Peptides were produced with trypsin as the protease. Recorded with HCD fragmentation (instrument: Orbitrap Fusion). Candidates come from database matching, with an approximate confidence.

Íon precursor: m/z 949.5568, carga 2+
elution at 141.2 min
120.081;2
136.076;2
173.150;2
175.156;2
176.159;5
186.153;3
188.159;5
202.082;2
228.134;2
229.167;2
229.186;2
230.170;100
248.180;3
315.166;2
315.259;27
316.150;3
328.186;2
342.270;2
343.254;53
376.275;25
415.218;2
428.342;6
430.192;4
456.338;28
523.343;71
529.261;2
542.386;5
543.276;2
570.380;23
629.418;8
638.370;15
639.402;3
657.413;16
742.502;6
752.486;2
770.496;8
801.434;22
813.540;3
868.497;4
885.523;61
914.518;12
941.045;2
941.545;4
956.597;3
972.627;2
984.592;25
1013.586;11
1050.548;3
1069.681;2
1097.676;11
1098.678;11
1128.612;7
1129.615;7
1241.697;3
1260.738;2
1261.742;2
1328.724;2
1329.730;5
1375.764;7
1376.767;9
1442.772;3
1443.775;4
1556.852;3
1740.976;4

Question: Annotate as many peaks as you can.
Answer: 376.275 [y1 +K[+229.1629]] | 523.343 [y2 +F] | 638.370 [y3 +D] | 801.434 [y4 +Y] | 914.518 [y5 +I] | 1013.586 [y6 +V] | 1128.612 [y7 +D] | 1241.697 [y8 +L] | 1328.724 [y9 +S] | 1442.772 [y10 +N] | 343.254 [b1 +[+229.1629]-L] | 456.338 [b2 +L] | 570.380 [b3 +N] | 657.413 [b4 +S] | 770.496 [b5 +L] | 885.523 [b6 +D] | 984.592 [b7 +V] | 1097.676 [b8 +I] | 1260.738 [b9 +Y] | 1375.764 [b10 +D] | 639.402 [b4-18] | 752.486 [b5-18] | 868.497 [b6-17] | 315.259 [a1] | 428.342 [a2] | 542.386 [a3] | 629.418 [a4] | 742.502 [a5] | 956.597 [a7] | 1069.681 [a8] | 941.045 [precursor-17^2] | 202.082 [int NS] | 228.134 [int LN] | 315.166 [int LNS] | 316.150 [int SLD] | 328.186 [int LDV] | 415.218 [int SLDV] | 430.192 [int NSLD] | 120.081 [imm F] | 136.076 [imm Y] | 230.170 [whole tag] | 941.545 [precursor-17^2+i] | 1098.678 [b8+i] | 1129.615 [y7+i] | 1261.742 [b9+i] | 1376.767 [b10+i] | 1443.775 [y10+i]

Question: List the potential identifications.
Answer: [+229.1629]-LLNSLDVIYDFK[+229.1629], probability 0.99

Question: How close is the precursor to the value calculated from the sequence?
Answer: The theoretical value, m/z 949.5556, yields a relative error of +1.3 ppm.